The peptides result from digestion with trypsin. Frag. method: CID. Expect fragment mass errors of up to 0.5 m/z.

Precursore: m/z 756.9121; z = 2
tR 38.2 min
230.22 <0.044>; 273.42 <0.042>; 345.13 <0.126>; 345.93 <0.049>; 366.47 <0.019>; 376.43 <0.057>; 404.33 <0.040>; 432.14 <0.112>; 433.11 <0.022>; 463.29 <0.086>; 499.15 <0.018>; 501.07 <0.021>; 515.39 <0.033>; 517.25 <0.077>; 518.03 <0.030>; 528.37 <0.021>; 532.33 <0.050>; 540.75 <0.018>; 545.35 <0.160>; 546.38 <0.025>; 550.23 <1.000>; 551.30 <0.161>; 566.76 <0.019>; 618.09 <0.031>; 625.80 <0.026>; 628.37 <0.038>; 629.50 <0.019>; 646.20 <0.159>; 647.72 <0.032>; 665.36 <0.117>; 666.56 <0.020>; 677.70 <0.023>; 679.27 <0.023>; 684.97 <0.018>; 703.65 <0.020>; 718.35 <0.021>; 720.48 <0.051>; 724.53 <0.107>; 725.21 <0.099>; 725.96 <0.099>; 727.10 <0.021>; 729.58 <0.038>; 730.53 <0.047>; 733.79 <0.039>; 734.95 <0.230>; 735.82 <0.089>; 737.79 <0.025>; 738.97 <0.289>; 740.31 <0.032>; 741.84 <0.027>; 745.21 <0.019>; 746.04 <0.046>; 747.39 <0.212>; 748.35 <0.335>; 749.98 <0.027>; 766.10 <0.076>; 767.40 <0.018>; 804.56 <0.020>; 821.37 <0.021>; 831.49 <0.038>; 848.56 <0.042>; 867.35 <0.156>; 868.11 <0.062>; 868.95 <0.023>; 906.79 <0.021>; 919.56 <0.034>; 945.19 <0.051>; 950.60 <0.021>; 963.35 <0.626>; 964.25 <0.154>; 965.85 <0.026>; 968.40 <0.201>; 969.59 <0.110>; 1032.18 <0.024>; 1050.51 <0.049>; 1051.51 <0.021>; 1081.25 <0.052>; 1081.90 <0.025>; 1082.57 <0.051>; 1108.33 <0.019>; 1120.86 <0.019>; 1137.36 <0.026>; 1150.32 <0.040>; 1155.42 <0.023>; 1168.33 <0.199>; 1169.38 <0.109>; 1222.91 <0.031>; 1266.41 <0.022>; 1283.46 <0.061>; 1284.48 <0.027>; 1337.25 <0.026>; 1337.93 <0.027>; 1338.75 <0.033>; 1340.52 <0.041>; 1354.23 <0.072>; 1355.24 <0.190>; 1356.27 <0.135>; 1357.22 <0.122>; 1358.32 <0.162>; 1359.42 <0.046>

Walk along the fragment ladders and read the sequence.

The precursor at m/z 756.9121 with charge 2+ has a neutral mass of 1511.810 Da.

Reading the y ions from the C-terminus, with water plus a proton (19.018) as the start:
y2 463.29: +444.27 = a gap that fits K(+229.16) + S (order open)
y3 550.23: +86.94 = S
y4 665.36: +115.13 = D
y6 867.35: +201.99 = a gap that fits A + M, or D + S, or T + T (order open)
y7 968.40: +101.05 = T
Last y ion to MH+: 544.42 = a gap that fits E + W, after taking off the terminal +229.16 (order open)

b ions in order from the N-terminus, measured from a proton (1.007):
b1 345.13: +344.12 = D with the terminal +229.16
b2 432.14: +87.01 = S
b3 545.35: +113.21 = L/I
b4 646.20: +100.85 = T
b5 747.39: +101.19 = T
b7 963.35: +215.96 = a gap that fits D + T, or E + S (order open)
b8 1050.51: +87.16 = S
b9 1137.36: +86.85 = S
Between the last b ion and the whole peptide (MH+ - H2O): 357.45 = K(+229.16)

The complement of y 665.36 lies 101.07 from b 747.39: T

The peptide that matches is (+229.16)-DSLTTTDSSK(+229.16), with a calculated mass of 1511.808 Da. The ladders do not distinguish L from I.

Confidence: confident, 99%
Peak assignments:
m/z 345.13: b1
m/z 432.14: b2
m/z 433.11: b2+i
m/z 463.29: y2
m/z 517.25: a3
m/z 545.35: b3
m/z 546.38: b3+i
m/z 550.23: y3
m/z 551.30: y3+i
m/z 628.37: b4-18
m/z 629.50: b4-18+i
m/z 646.20: b4
m/z 665.36: y4
m/z 747.39: b5
m/z 867.35: y6
m/z 963.35: b7
m/z 964.25: b7+i
m/z 968.40: y7
m/z 969.59: y7+i
m/z 1050.51: b8
m/z 1051.51: b8+i
m/z 1137.36: b9